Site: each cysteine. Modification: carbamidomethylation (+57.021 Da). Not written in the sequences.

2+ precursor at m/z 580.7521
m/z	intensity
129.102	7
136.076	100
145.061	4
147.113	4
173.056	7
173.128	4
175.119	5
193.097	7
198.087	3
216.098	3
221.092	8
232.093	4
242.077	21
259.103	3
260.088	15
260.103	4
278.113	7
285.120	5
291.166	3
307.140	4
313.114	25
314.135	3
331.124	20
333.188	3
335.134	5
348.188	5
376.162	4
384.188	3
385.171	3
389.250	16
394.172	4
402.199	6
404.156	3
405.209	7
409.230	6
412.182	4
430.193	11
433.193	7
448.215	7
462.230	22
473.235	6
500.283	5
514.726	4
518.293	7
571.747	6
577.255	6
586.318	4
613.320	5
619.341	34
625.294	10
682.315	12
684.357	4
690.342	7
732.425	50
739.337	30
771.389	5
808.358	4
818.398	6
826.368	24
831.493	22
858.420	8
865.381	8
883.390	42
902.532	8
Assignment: GGYGSGGYGGGGSK - 99%
Molecular formula: C48H69N15O19 | Monoisotopic mass: 1159.4894 Da | Precursor mass error: +0.2 ppm | Bond coverage: 10 of 13 | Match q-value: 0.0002 | From protein: ATP-dependent RNA helicase (A0A0F7SSI1) | Taxon: Phaffia rhodozyma | Residues the ladder does not order: G1-Y3, G12-S13
Interpreted peaks:
- y1-H2O, 129.10
- immonium Y, 136.08
- internal GS, 145.06
- y1, 147.11
- internal GY-CO, 193.10
- internal GY, 221.09
- internal GSGG, 259.10
- b3-H2O, 260.10
- b3, 278.11
- y3, 291.17
- a4, 307.14
- b4, 335.13
- y4, 348.19
- b5-H2O, 404.16
- y5, 405.21
- y11-H2O(2+), 433.19
- y6, 462.23
- y12-H2O(2+), 514.73
- p-H2O(2+), 571.75
- y7, 625.29
- y8, 682.32
- y9, 739.34
- y10-H2O, 808.36
- y10, 826.37
- y11-H2O, 865.38
- y11, 883.39
Likely co-fragmented peptide: SSQSSAGFPHR [z=2] - y1 175.12, y3 409.23, y5 613.32, y6 684.36, y7 771.39, y8 858.42

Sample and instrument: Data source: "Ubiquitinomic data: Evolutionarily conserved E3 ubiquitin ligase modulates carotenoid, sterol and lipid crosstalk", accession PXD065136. The biological source of the sample is Phaffia rhodozyma. Sample conditions: strain: CBS 6938; material: cells; time: 12 h culture; extract: K-ε-GG ubiquitin remnant peptide enrichment. The proteins had been digested by trypsin. Spectra from Q Exactive HF-X, fragmentation method HCD.